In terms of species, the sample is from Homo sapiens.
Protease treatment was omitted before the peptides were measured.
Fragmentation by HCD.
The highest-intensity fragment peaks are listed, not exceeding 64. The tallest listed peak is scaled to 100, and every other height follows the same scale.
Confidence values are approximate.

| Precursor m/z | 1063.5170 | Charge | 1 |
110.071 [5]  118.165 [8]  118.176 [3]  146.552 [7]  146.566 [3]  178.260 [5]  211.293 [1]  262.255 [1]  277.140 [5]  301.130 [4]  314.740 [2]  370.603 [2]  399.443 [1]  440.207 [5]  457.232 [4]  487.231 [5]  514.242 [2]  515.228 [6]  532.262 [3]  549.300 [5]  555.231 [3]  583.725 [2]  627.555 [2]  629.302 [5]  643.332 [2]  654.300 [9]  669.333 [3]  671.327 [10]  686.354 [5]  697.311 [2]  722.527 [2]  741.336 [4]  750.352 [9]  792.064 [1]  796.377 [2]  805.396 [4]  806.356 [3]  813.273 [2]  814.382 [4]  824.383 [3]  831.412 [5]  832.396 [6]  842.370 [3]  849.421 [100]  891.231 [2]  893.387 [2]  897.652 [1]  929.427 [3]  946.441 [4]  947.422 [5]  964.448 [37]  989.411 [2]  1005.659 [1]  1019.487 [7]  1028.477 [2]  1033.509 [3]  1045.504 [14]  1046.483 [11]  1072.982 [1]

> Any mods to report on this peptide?
Negative.

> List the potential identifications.
VDYHRSTSV
Confidence: 0.99

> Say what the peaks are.
110.071 immonium H | 301.130 int(YH) | 457.232 int(YHR) | 487.231 a4 | 515.228 b4 | 549.300 y5 | 643.332 a5 | 654.300 b5-NH3 | 669.333 y6-NH3 | 671.327 b5 | 686.354 y6 | 741.336 b6-NH3 | 831.412 y7-H2O | 832.396 y7-NH3 | 849.421 y7 | 946.441 b8 | 947.422 y8-NH3 | 964.448 y8 | 1045.504 precursor-H2O | 1046.483 precursor-NH3

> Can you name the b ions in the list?
b4, b5 and b8.

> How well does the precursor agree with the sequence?
The m/z calculates to 1063.5167, so the error is +0.3 ppm.

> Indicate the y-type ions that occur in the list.
y5, y6, y7 and y8.